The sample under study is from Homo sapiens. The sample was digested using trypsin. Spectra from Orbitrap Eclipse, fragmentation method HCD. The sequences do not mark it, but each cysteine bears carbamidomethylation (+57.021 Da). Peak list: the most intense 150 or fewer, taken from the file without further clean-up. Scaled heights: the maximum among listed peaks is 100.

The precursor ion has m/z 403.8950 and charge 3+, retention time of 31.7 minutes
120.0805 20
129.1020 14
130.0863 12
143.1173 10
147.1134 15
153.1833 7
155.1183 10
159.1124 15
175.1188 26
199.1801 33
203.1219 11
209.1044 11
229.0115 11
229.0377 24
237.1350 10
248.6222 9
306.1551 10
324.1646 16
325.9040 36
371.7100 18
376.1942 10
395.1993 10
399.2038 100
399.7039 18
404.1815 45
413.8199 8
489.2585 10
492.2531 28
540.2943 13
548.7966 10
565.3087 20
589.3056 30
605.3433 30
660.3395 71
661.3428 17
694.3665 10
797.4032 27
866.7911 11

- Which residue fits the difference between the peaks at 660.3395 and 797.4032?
  That is a gap of 137.0637, so it matches histidine (H) (residue mass 137.0589).

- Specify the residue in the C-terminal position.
  Arginine, written R.

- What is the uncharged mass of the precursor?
  M = (m/z − 1.00728) × 3 = 1208.663 Da.

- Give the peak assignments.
  175.1188: y1 | 199.1801: a2 | 209.1044: internal HA | 237.1350: internal VH | 306.1551: internal SVH-H2O | 324.1646: internal SVH | 376.1942: y3 | 399.2038: y7 2+ | 399.7039: y7 2+ 13C | 492.2531: y9 2+ | 548.7966: y10 2+ | 589.3056: y5 | 660.3395: y6 | 661.3428: y6 13C | 797.4032: y7

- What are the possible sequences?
  LISVHANVNSR
Posterior probability: 99%
Alternative assignments: nothing close

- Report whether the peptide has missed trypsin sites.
  Count: 0.

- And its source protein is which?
  Rabankyrin-5 (ANKFY1, Q9P2R3), residues 890 to 900.